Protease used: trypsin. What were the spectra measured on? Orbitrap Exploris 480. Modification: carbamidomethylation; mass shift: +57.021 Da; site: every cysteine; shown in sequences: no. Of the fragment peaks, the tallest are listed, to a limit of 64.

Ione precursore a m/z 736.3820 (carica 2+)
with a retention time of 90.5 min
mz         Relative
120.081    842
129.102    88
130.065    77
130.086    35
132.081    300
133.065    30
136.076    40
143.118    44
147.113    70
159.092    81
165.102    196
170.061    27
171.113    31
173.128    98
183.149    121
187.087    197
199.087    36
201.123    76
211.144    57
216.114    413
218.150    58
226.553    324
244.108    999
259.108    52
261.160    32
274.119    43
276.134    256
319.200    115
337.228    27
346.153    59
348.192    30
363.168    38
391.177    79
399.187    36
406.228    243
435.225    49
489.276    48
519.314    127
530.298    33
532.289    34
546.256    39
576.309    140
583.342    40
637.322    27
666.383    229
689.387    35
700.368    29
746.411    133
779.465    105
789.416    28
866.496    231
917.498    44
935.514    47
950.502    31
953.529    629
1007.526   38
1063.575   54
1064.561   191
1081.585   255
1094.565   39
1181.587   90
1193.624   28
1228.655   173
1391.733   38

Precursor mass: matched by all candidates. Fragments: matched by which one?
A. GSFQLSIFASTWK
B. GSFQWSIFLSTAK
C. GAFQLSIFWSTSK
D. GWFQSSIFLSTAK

Option D, GWFQSSIFLSTAK.

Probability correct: 99%
Fragment ions: 120.081: F immonium, 129.102: y1-H2O, 130.086: y1-NH3, 147.113: y1, 159.092: W immonium, 201.123: y2-NH3, 216.114: a2, 218.150: y2, 244.108: b2, 261.160: internal IF, 276.134: internal FQ, 319.200: y3, 348.192: internal SIF, 363.168: internal FQS, 391.177: b3, 406.228: y4, 435.225: internal SSIF, 519.314: y5, 532.289: y10-H2O++, 666.383: y6, 779.465: y7, 866.496: y8, 935.514: y9-H2O, 953.529: y9, 1063.575: y10-H2O, 1064.561: y10-NH3, 1081.585: y10, 1228.655: y11